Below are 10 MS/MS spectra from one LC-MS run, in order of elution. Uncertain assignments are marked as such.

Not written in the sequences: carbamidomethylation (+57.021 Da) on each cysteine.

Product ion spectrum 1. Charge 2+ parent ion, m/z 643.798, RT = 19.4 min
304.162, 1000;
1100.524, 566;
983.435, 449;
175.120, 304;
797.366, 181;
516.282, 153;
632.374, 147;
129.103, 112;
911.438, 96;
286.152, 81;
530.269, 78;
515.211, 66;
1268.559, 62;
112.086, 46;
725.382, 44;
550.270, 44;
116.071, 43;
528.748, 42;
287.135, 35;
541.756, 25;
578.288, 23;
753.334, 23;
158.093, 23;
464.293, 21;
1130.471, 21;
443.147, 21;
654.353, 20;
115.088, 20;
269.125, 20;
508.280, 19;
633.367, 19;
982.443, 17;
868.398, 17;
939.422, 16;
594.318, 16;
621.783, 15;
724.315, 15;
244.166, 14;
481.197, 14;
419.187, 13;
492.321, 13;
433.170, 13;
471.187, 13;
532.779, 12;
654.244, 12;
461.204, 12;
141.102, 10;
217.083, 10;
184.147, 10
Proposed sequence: ADTSKLTEDER and a sodium ion in place of a proton (+21.982 Da), position not fixed by the fragments
Chance of being right: 30%
Not ruled out: -
Marked peaks: imm. R-NH3 112.086, y1-NH3 158.093, y1 175.120, int DT 217.083, y2-H2O 286.152, y2-NH3 287.135, y2 304.162, y3 419.187, y9-H2O²⁺ 541.756, y5-NH3 654.244, b8 868.398, y8-NH3 982.443, b9 983.435, y9 1100.524

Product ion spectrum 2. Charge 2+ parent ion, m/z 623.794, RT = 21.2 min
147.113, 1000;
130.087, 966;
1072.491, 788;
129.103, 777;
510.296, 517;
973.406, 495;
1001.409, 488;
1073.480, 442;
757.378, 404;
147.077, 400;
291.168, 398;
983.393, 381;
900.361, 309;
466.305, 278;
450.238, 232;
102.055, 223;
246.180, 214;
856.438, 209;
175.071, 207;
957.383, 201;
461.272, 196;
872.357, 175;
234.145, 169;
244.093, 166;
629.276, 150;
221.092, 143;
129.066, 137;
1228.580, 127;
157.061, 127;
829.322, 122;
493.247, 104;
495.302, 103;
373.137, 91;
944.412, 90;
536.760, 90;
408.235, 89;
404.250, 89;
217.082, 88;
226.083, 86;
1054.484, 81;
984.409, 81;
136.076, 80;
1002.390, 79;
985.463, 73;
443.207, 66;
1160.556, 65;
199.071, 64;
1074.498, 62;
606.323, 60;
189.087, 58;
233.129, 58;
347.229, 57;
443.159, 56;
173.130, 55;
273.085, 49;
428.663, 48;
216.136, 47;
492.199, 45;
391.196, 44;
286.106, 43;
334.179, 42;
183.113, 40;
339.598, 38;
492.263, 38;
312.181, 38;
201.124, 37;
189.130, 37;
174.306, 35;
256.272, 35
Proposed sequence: SSSEVSETATVK plus a sodium ion in place of a proton (+21.982 Da), site not determined
Chance of being right: 90%
Not ruled out: -
Marked peaks: imm. E 102.055, y1-H2O 129.103, y1-NH3 130.087, a2 147.077, y1 147.113, b2-H2O 157.061, int TV-CO 173.130, b2 175.071, int TV-H2O 183.113, int SE-CO 189.087, int SE-H2O 199.071, int TV 201.124, int SE 217.082, b3-H2O 244.093, y2 246.180, y3 347.229, b4-H2O 373.137, y9²⁺ 493.247, y10²⁺ 536.760, y7 757.378, b8 829.322, y8 856.438, a9 872.357, b9 900.361, a10 973.406, b10-H2O 983.393, y9 985.463, b10 1001.409, y10-H2O 1054.484

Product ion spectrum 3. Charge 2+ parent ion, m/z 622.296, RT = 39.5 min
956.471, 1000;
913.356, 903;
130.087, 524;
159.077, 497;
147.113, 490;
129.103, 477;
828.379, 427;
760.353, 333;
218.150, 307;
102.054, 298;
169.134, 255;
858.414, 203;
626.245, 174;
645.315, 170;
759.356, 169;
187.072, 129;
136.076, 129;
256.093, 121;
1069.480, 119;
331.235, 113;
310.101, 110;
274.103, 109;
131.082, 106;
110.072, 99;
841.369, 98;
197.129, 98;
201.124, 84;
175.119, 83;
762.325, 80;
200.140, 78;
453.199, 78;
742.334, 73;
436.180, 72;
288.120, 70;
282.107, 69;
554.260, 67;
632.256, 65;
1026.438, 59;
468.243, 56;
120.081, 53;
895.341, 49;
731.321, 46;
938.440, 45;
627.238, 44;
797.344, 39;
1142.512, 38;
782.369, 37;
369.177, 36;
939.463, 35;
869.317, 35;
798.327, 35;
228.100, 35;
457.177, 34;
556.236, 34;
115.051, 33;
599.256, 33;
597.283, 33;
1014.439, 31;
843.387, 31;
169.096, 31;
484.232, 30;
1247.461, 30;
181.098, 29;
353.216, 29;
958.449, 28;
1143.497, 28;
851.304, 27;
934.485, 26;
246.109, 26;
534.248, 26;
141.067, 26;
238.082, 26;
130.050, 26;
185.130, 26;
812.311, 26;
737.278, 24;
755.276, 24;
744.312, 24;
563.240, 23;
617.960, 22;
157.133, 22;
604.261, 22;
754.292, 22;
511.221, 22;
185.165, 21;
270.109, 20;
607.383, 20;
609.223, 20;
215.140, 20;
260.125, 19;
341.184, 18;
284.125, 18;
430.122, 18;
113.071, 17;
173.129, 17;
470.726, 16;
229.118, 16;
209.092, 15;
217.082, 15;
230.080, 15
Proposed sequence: TGEPVYEDIAK and a sodium ion in place of a proton (+21.982 Da), position not fixed by the fragments
Chance of being right: 90%
Not ruled out: -
Marked peaks: imm. E 102.054, y1-H2O 129.103, y1-NH3 130.087, a2 131.082, imm. Y 136.076, b2-H2O 141.067, y1 147.113, int IA-CO 157.133, b2 159.077, int PV-CO 169.134, int IA 185.130, int GE 187.072, int PV 197.129, y2-H2O 200.140, y2-NH3 201.124, y2 218.150, a3 260.125, b3-H2O 270.109, int GEP 284.125, b3 288.120, y3 331.235, int YED(na) 430.122, y4 468.243, y9-H2O²⁺ 534.248, y5 597.283, int PVYED(na) 626.245, y6-H2O 742.334, y6 760.353, b8-H2O 895.341, b8 913.356, y8 956.471, b9 1026.438

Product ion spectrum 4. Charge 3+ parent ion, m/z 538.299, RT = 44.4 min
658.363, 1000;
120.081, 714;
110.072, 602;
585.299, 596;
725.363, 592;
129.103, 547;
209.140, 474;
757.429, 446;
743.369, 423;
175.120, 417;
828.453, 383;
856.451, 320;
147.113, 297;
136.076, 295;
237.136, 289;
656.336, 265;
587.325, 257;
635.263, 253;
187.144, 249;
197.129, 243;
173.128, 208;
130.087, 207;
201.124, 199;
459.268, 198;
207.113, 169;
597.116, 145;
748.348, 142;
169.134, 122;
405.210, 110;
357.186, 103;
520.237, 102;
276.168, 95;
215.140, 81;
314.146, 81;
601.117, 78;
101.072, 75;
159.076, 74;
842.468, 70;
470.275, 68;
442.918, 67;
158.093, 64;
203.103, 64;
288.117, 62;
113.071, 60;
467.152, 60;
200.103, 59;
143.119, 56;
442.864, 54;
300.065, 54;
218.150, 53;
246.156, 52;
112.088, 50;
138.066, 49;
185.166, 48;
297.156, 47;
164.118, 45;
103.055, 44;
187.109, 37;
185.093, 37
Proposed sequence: RAELN(deam)ASLVAQNVAR
Chance of being right: 99%
Not ruled out: -
Intensity explained: 45%
Marked peaks: imm. Q 101.072, imm. R-NH3 112.088, y1-NH3 158.093, y1 175.120, y2 246.156, int AQN 314.146, b3 357.186, y4 459.268, b4 470.275, b5 585.299, y5 587.325, b6 656.336, y6 658.363, b7-H2O 725.363, b7 743.369, y7 757.429, a8 828.453, b8 856.451

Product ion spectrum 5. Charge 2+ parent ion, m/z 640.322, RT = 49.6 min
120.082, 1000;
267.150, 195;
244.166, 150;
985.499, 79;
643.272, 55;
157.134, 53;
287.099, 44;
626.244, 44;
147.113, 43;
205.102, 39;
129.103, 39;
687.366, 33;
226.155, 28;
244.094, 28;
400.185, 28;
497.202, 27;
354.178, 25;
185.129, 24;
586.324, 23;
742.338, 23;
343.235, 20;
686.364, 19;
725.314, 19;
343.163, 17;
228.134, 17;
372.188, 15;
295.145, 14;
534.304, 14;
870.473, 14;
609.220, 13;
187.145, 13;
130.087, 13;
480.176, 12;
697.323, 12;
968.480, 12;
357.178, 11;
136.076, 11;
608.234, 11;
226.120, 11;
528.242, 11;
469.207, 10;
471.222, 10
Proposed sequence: FFN(deam)GNLNEVPK
Chance of being right: 98%
Not ruled out: -
Intensity explained: 78%
Marked peaks: imm. F 120.082, y1-H2O 129.103, y1-NH3 130.087, y1 147.113, y2-H2O 226.155, int NL 228.134, int NE 244.094, y2 244.166, a2 267.150, int N(deam)GN 287.099, b2 295.145, int NEV 343.163, y3 343.235, int LNE 357.178, int N(deam)GNL 400.185, int NLNE 471.222, y5 586.324, y8 870.473, y9-NH3 968.480, y9 985.499

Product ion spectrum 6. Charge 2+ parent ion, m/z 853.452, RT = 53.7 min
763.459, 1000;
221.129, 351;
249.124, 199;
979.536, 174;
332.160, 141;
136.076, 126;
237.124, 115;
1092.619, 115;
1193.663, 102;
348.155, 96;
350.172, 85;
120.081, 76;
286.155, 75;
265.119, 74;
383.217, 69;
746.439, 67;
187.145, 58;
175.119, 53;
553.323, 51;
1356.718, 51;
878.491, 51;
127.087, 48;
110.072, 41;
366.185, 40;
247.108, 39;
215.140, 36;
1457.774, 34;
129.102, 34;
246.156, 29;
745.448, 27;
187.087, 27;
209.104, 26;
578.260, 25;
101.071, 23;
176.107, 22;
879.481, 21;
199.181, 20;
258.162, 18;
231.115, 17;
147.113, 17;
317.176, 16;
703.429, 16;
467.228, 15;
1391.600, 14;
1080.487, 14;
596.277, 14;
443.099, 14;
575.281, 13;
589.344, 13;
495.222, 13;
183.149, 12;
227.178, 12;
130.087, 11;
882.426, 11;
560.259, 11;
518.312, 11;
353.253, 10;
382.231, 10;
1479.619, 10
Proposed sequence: TFTYTITDPIGIHAR
Chance of being right: 99%
Not ruled out: -
Intensity explained: 84%
Marked peaks: imm. H 110.072, imm. F 120.081, imm. Y 136.076, y1 175.119, int TI-CO 187.145, int HA 209.104, int TI 215.140, a2 221.129, b2-H2O 231.115, int TY-CO 237.124, y2 246.156, int TY-H2O 247.108, b2 249.124, int TY 265.119, b3-H2O 332.160, b3 350.172, y3-NH3 366.185, y7²⁺ 382.231, y3 383.217, b4-H2O 495.222, int PIGIH 518.312, y5 553.323, int PIGIHA 589.344, b5-H2O 596.277, y7-NH3 746.439, y7 763.459, y8 878.491, y9 979.536, y10 1092.619, y11 1193.663, y12 1356.718, y13 1457.774

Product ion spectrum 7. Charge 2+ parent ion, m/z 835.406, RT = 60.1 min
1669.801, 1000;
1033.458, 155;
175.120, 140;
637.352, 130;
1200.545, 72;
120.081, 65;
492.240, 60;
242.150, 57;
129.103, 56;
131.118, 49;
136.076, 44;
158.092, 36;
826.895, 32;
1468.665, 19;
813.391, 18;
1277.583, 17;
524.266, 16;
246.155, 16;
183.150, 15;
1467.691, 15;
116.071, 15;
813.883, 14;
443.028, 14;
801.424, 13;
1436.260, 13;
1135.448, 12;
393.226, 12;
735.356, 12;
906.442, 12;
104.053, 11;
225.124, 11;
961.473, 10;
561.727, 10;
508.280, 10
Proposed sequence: LQLDNGTGPDLMFAR plus a sodium ion in place of a proton (+21.982 Da), site not determined
Chance of being right: 90%
Not ruled out: -
Marked peaks: imm. M 104.053, imm. F 120.081, y1-NH3 158.092, y1 175.120, b2-NH3 225.124, b2 242.150, y2 246.155, y3 393.226, b4 492.240, y4 524.266, y5 637.352, y6-NH3 735.356, precursor-NH3²⁺ 826.895, y8 906.442, b10 1033.458, b12 1277.583, precursor 1669.801

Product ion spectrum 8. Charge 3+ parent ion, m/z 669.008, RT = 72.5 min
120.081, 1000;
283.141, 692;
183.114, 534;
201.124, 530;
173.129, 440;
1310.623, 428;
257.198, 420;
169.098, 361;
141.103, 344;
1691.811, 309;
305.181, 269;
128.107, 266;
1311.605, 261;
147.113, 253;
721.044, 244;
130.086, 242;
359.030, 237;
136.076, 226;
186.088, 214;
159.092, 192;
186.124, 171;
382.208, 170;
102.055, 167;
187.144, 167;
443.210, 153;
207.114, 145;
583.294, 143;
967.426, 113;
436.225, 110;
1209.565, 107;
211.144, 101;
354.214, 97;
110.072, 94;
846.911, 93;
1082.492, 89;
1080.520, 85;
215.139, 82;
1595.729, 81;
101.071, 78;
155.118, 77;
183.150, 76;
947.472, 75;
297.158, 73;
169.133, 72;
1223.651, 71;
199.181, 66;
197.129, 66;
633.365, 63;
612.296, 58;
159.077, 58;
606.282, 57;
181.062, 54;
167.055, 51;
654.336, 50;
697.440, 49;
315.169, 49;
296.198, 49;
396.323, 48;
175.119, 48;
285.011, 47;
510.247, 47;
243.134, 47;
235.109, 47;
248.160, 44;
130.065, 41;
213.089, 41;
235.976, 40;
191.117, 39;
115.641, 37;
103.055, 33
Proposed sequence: VTIPANVTEIGSFAFMGTK, carrying a sodium ion in place of a proton (+21.982 Da) at an undetermined site
Chance of being right: 90%
Not ruled out: -
Marked peaks: imm. F 120.081, y1-NH3 130.086, int PA-CO 141.103, y1 147.113, int GT 159.077, int PA 169.098, a2 173.129, b2-H2O 183.114, int IP-CO 183.150, int AN 186.088, int TI-CO 187.144, int TI-H2O 197.129, b2 201.124, int SF-CO 207.114, int IP 211.144, int TI 215.139, int SF 235.109, y2 248.160, y5-H2O²⁺ 283.141, b3-H2O 296.198, int NVT-H2O 297.158, y3 305.181, int NVT 315.169, int PANV 382.208, y4 436.225, y5 583.294, y6 654.336, b9 947.472, y11 1209.565, y12 1310.623, y16 1691.811

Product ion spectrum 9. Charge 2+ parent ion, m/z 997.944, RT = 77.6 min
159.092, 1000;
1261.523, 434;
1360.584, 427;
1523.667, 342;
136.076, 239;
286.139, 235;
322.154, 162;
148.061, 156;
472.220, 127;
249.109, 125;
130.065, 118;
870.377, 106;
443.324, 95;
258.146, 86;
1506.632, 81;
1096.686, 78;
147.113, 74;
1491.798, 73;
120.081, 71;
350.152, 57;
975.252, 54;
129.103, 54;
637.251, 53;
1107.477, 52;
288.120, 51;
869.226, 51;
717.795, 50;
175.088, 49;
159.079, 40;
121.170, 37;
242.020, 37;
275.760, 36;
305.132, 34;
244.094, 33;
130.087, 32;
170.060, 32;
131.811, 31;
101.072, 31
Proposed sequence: DGIWYVNNYSVENLGTE with a sodium ion in place of a proton (+21.982 Da); the site is not settled
Chance of being right: 40%
Not ruled out: -
Marked peaks: imm. Y 136.076, y1 148.061, imm. W 159.092, y2 249.109, a3 258.146, b3 286.139, y3-H2O 288.120, int WY-CO 322.154, int WY 350.152, b4 472.220, y8 870.377, b9-H2O 1107.477, y11 1261.523, y12 1360.584, y13-NH3 1506.632, y13 1523.667

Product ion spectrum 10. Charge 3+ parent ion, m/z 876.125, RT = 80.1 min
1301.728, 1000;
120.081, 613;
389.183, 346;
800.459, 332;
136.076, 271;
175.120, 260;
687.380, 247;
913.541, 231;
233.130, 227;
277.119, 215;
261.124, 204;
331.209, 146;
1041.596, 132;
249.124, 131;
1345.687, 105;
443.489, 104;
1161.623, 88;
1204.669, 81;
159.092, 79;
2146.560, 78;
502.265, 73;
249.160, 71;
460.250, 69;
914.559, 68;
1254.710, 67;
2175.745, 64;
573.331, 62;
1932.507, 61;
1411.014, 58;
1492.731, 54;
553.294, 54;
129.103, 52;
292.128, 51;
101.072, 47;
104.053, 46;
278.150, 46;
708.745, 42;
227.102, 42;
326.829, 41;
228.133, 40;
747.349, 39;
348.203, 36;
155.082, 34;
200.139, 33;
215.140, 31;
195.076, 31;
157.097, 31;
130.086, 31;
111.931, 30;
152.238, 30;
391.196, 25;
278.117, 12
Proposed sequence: IYNTADNSSFVLPYQLLNIEGVR
Chance of being right: 99%
Not ruled out: -
Intensity explained: 73%
Marked peaks: imm. Q 101.072, imm. F 120.081, int GV-CO 129.103, imm. Y 136.076, int GV 157.097, y1 175.120, int LN-CO 200.139, int LN 228.133, int PY-CO 233.130, a2 249.160, int PY 261.124, int YQ 292.128, y3 331.209, int PYQ 389.183, b3 391.196, y4 460.250, int LPYQ 502.265, y5 573.331, y6 687.380, y7 800.459, y8 913.541, y9 1041.596, y10 1204.669, y11 1301.728

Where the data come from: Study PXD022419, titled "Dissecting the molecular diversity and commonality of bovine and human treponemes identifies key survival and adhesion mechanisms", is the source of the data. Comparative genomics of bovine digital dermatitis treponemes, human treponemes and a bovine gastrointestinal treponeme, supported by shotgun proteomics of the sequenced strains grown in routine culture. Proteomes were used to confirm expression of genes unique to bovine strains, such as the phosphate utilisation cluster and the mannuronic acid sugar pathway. Experimental condition: material: cell pellet. enzyme=trypsin. The instrument in this experiment was Q Exactive.